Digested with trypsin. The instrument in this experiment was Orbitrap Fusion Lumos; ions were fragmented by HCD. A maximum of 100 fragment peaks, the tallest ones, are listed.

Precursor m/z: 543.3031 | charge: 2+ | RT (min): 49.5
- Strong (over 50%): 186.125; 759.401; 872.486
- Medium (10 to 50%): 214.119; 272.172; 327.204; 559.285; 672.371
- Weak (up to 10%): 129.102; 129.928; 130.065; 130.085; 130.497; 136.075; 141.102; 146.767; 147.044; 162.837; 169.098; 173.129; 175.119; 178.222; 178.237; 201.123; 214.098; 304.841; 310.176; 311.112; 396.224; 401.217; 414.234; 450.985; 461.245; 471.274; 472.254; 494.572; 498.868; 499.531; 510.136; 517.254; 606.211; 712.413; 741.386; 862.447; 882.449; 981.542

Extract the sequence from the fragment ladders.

The precursor sits at m/z 543.3031 with charge 2+, so the neutral mass is 1084.592 Da.

We read the y series from the C-terminus, starting from water plus a proton (19.018):
y1 175.119: +156.101 = R
y2 272.172: +97.053 = P
y3 401.217: +129.045 = E
y4 472.254: +71.037 = A
y5 559.285: +87.031 = S
y6 672.371: +113.086 = L/I
y7 759.401: +87.030 = S
y8 872.486: +113.085 = L/I
Taking the last y ion from MH+ leaves 213.11 = possibly G + R, or N + V (order not shown)

b-ion ladder, read starting at the N-terminus, from a single proton (1.007):
b2 214.119: +213.112 = possibly G + R, or N + V (order not shown)
b3 327.204: +113.085 = L/I
b4 414.234: +87.030 = S

Combined: <213.112>LSLSAEPR. These steps give only the mass of each gap. Any L could be I.

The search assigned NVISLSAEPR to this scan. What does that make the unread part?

Gap 213.112 -> NV (213.111)
Total: 1084.588 Da calculated, 1084.592 Da from the precursor.

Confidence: confident, 99%
Marked peaks: 173.129 internal-IS-28; 175.119 y1; 186.125 a2; 201.123 internal-IS; 214.119 b2; 272.172 y2; 310.176 b3-17; 327.204 b3; 396.224 b4-18; 401.217 y3; 414.234 b4; 472.254 y4; 559.285 y5; 672.371 y6; 741.386 y7-18; 759.401 y7; 872.486 y8